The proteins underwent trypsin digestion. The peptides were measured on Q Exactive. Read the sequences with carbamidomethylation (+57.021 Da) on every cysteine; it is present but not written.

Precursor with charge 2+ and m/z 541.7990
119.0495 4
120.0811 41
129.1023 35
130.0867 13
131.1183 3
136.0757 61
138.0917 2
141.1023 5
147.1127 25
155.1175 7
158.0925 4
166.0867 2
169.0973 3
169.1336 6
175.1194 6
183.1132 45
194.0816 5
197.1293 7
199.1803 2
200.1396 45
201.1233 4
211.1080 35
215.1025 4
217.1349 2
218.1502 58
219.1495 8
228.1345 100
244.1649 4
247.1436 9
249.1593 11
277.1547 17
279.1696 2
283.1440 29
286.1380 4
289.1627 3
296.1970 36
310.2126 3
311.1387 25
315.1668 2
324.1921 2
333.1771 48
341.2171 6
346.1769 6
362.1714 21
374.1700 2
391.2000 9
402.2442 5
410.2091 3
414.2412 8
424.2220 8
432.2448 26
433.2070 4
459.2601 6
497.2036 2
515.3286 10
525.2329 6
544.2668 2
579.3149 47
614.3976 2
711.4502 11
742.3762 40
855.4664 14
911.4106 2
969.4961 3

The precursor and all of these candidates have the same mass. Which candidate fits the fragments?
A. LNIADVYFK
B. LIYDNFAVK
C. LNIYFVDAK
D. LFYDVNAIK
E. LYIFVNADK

C (LNIYFVDAK). Matched ions (b and y): 6 for A, 2 for B, 10 for C, 3 for D and 4 for E.

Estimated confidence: confident
Peak identities: 120.0811 immonium F, 129.1023 y1-H2O, 130.0867 y1-NH3, 136.0757 immonium Y, 147.1127 y1, 200.1396 a2, 201.1233 y2-NH3, 211.1080 b2-NH3, 215.1025 int VD, 218.1502 y2, 219.1495 int FV-CO, 228.1345 b2, 247.1436 int FV, 249.1593 int IY-CO, 277.1547 int IY, 283.1440 int YF-CO, 286.1380 int VDA, 311.1387 int YF, 315.1668 y3-H2O, 324.1921 b3-NH3, 333.1771 y3, 341.2171 b3, 362.1714 int FVD, 391.2000 int NIY, 410.2091 int YFV, 424.2220 int IYF, 432.2448 y4, 433.2070 int FVDA, 525.2329 int YFVD, 579.3149 y5, 742.3762 y6, 855.4664 y7, 969.4961 y8